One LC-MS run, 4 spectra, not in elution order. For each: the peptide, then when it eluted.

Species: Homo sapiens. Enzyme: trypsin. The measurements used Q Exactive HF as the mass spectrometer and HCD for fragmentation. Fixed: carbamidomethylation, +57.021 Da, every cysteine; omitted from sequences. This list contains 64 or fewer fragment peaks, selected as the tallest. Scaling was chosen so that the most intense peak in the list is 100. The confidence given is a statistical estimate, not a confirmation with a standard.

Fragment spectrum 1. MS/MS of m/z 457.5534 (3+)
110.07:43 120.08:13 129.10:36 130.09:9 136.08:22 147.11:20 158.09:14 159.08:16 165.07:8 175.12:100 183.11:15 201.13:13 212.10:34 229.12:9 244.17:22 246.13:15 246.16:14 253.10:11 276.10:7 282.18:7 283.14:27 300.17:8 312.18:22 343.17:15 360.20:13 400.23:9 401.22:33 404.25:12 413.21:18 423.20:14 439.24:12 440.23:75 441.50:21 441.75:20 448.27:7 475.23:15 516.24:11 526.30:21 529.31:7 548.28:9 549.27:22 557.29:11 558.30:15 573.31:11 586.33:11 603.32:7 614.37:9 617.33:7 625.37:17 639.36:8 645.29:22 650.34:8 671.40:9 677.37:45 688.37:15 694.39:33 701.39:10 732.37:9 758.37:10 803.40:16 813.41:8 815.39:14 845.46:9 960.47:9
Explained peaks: 110.07 is immonium H, 158.09 is y1-NH3, 175.12 is y1, 246.13 is a2, 246.16 is y2, 343.17 is y3-NH3, 360.20 is y3, 475.23 is y4, 549.27 is y9^2+, 603.32 is y5, 732.37 is y6, 845.46 is y7, 960.47 is y8
Leading candidate: SWHDIEKDNAR (confidence 0.99)
Eluted at 13.8 min

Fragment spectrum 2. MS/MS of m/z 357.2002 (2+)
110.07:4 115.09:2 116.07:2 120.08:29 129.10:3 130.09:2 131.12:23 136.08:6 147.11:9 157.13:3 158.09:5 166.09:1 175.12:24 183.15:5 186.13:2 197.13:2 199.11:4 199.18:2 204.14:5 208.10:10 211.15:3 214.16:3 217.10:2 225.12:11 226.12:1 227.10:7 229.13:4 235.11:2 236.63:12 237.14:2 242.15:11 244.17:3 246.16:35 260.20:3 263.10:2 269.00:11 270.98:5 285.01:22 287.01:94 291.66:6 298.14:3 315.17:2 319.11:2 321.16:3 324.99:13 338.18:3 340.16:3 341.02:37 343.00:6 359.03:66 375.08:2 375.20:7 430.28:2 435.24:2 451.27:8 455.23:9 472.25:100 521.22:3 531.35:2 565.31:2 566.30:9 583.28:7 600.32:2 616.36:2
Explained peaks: 158.09 is y1-NH3, 175.12 is y1, 214.16 is a3, 229.13 is y2-NH3, 236.63 is y4^2+, 242.15 is b3, 246.16 is y2, 291.66 is y6-H2O^2+, 298.14 is int APE, 375.20 is y3, 455.23 is y4-NH3, 472.25 is y4, 583.28 is y6-NH3, 600.32 is y6
Leading candidate: LGAPEAR (confidence 0.98)
Eluted at 21.1 min

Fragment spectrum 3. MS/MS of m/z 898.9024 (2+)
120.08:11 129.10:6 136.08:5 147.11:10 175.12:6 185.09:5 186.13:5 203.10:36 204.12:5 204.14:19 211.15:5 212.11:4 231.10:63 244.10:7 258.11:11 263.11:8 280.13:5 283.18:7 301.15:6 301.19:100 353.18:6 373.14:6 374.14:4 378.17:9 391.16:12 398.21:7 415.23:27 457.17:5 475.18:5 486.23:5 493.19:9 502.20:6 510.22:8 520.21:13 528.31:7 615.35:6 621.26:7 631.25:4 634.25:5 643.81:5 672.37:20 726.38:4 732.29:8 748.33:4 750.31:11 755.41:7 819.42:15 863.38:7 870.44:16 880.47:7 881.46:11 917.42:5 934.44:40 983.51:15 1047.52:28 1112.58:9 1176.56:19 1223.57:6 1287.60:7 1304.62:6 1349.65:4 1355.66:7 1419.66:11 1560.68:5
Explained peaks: 120.08 is immonium F, 129.10 is y1-H2O, 147.11 is y1, 186.13 is y2-H2O, 203.10 is a2, 204.14 is y2, 231.10 is b2, 258.11 is int QE, 263.11 is int FD, 283.18 is y3-H2O, 301.19 is y3, 373.14 is int DQE, 378.17 is b3, 391.16 is int FDQ, 398.21 is y4-NH3, 415.23 is y4, 475.18 is b4-H2O, 493.19 is b4, 520.21 is int EFDQ, 528.31 is y5, 615.35 is y6, 643.81 is y12-H2O^2+, 672.37 is y7, 732.29 is b6-H2O, 750.31 is b6, 755.41 is y8-CH4SO, 863.38 is b7, 870.44 is y9-CH4SO, 917.42 is y9-NH3, 934.44 is y9, 1047.52 is y10, 1176.56 is y11, 1287.60 is y12-NH3, 1304.62 is y12, 1355.66 is y13-CH4SO, 1419.66 is y13
Leading candidate: TEFDQEIDM[Oxidation]GSLNPGK (confidence 0.99)
Eluted at 23.4 min

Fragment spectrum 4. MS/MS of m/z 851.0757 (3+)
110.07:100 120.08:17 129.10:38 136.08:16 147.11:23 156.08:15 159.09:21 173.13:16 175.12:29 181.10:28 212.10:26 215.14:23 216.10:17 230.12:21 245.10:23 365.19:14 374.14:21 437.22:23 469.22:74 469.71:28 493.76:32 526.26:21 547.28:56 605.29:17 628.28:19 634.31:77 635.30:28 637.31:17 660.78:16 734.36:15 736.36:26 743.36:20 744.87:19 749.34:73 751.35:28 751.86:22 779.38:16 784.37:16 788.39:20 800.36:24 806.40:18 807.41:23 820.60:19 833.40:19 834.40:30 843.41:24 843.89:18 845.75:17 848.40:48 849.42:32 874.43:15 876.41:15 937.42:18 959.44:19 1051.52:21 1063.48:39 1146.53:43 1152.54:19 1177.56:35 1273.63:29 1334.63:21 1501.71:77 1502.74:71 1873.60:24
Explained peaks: 110.07 is immonium H, 129.10 is y1-H2O, 147.11 is y1, 181.10 is b2-CH4SO, 212.10 is int PN, 245.10 is b2, 374.14 is b3, 469.22 is b8^2+, 547.28 is y5, 634.31 is y6, 637.31 is y12-NH3^2+, 736.36 is b13-NH3^2+, 744.87 is b13^2+, 749.34 is y7, 751.35 is y14^2+, 779.38 is b14-H2O^2+, 788.39 is b14^2+, 800.36 is b7, 843.41 is b15-H2O^2+, 843.89 is b15-NH3^2+, 848.40 is y8, 937.42 is b8, 959.44 is y9-NH3, 1051.52 is b19^2+, 1063.48 is y10, 1177.56 is y11, 1501.71 is y14
Leading candidate: M[Oxidation]PEANQLHLPNLNSQVDSPSSEK (confidence 0.99)
Eluted at 25.2 min